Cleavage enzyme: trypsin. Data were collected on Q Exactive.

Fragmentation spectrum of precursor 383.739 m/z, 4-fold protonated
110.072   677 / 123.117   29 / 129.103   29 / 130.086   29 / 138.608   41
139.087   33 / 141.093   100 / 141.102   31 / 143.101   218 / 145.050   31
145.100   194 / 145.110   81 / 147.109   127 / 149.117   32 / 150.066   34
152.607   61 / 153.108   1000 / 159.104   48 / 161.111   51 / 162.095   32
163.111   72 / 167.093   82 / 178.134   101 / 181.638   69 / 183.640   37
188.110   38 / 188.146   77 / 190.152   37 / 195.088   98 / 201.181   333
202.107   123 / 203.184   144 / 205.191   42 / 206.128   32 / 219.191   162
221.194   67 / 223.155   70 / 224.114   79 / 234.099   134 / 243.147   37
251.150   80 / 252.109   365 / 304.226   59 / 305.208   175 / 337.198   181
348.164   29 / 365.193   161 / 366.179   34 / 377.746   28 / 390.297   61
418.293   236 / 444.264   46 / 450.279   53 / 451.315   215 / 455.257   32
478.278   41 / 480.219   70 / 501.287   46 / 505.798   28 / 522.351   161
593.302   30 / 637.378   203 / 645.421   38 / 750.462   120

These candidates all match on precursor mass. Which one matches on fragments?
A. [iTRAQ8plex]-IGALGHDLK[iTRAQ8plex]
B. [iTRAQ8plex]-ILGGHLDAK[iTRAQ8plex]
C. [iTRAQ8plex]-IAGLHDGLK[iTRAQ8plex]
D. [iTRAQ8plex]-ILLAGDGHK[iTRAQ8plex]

Candidate B. The counts of b and y ions that match are 2 for A, 9 for B, 2 for C and 3 for D.

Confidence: confident
Peaks accounted for: 110.072: Imm-H; 252.109: internal GGH; 418.293: b1; 451.315: y1; 637.378: y3; 522.351: y2; 365.193: internal LGGH; 750.462: y4; 390.297: a1; 444.264: y5²⁺; 501.287: y7²⁺; 645.421: b4; 505.798: b7²⁺